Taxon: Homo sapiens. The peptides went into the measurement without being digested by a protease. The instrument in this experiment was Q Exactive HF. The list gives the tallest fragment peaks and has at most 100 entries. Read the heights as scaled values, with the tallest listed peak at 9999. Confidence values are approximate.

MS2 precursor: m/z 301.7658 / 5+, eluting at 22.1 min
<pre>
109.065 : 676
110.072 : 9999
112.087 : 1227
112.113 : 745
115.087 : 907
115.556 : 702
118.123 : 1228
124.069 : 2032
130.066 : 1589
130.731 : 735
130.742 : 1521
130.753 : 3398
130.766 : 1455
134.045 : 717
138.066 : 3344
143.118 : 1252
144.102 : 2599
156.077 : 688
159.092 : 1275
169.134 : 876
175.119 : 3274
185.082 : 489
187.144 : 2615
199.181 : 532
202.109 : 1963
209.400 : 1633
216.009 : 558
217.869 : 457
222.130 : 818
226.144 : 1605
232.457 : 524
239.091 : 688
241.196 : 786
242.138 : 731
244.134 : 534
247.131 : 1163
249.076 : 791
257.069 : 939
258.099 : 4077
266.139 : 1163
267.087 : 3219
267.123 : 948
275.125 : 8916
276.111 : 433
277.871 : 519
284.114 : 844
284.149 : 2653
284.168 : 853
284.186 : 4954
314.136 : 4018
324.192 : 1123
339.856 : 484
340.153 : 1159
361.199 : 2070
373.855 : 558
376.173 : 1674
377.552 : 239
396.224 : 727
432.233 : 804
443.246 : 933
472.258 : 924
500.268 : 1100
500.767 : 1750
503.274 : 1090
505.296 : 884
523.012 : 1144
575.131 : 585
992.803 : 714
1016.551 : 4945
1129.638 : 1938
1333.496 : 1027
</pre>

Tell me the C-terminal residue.
R = arginine.

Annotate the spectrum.
175.119 → y1 +R
361.199 → y2 +W
432.233 → y3 +A
503.274 → y4 +A
1016.551 → y9
1129.638 → y10 +I
275.125 → b2 +HH
138.066 → b2^2
376.173 → b3 +T
443.246 → y7-NH3^2
500.268 → y9-NH3^2
247.131 → a2
110.072 → immonium H
112.087 → immonium R-NH3
159.092 → immonium W

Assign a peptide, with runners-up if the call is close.
HHTIGGSRRAAWR (prob. 99%)